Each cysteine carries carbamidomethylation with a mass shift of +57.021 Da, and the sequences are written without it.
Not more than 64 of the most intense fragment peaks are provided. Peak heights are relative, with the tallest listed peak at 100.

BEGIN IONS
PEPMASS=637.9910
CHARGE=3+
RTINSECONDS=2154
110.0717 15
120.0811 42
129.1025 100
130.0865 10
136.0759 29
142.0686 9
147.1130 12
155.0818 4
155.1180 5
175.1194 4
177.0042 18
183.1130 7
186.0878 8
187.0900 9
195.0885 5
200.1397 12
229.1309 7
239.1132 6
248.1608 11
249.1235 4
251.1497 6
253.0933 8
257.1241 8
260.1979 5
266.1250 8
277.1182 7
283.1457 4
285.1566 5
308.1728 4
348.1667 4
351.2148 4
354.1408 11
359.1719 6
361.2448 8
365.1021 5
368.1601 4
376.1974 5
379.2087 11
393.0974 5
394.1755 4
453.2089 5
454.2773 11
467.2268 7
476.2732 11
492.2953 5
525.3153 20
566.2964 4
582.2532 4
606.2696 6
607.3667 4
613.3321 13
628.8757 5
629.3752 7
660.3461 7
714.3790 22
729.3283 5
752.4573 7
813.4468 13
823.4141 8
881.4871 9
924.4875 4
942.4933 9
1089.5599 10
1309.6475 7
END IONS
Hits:
1. AKGAGAFGYFEVTHDITK [very high, 99%]
Molecular formula: C88H130N22O26; Theoretical neutral mass: 1910.9527 Da; Precursor mass error: -0.8 ppm; Intensity explained: 61%; Bond coverage: 12 of 17; Protein match: Catalase (CAT, P04040); Residues the ladder does not order: A1-K2, G3-F7
Peaks accounted for: 147.1130 y1, 248.1608 y2, 361.2448 y3, 476.2732 y4, 613.3321 y5, 714.3790 y6, 813.4468 y7, 942.4933 y8, 1089.5599 y9, 1309.6475 y11, 200.1397 b2, 660.3461 b8, 823.4141 b9, 129.1025 y1-H2O, 130.0865 y1-NH3, 924.4875 y8-H2O, 183.1130 b2-NH3, 120.0811 b3-H2O^2, 186.0878 internal GAG, 257.1241 internal GAGA, 354.1408 internal THD, 368.1601 internal FGY, 453.2089 internal VTHD, 467.2268 internal EVTH, 110.0717 immonium H, 136.0759 immonium Y

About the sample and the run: The sample material stems from Homo sapiens. Fragmentation technique: HCD.